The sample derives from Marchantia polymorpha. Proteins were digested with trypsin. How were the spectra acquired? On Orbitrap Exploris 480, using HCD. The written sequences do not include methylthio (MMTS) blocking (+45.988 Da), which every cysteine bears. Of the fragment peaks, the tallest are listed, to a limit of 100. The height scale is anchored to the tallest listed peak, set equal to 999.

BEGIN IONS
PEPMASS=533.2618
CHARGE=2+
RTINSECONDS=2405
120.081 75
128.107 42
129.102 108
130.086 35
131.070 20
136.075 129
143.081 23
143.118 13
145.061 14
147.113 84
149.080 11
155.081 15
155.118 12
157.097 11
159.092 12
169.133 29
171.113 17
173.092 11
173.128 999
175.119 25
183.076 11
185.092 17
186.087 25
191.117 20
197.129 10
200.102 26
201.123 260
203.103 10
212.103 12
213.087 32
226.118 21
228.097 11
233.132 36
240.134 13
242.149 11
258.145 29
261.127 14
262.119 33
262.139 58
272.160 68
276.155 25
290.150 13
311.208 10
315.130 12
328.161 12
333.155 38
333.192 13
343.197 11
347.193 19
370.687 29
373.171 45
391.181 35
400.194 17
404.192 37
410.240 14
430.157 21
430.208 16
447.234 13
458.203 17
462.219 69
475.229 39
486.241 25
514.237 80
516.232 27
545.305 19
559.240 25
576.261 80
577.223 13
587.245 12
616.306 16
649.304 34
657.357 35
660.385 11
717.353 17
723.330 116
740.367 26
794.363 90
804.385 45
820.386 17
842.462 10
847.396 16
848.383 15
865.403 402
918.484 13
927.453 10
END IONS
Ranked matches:
#1 TVAAFNAEDK (prob. 0.99)
PTMs: none
Formula: C46H72N12O17
Calculated mass: 1064.5138 Da
Mass error: -4.5 ppm
Bond coverage: 8 of 9
Observed mass: 1064.509 Da
Interpreted peaks: 120.081 -> imm. F; 129.102 -> y1-H2O; 130.086 -> y1-NH3; 143.081 -> int(AA); 143.118 -> int(VA-CO); 147.113 -> y1; 171.113 -> int(VA); 173.128 -> a2; 186.087 -> int(NA); 201.123 -> b2; 242.149 -> int(VAA); 262.119 -> int(FN); 262.139 -> y2; 272.160 -> b3; 290.150 -> int(AAF); 315.130 -> int(NAE); 333.155 -> int(AFN); 343.197 -> b4; 373.171 -> y3-H2O; 391.181 -> y3; 404.192 -> int(AAFN); 430.157 -> int(NAED); 462.219 -> y4; 559.240 -> y5-NH3; 576.261 -> y5; 723.330 -> y6; 794.363 -> y7; 804.385 -> b8; 847.396 -> y8-H2O; 848.383 -> y8-NH3; 865.403 -> y8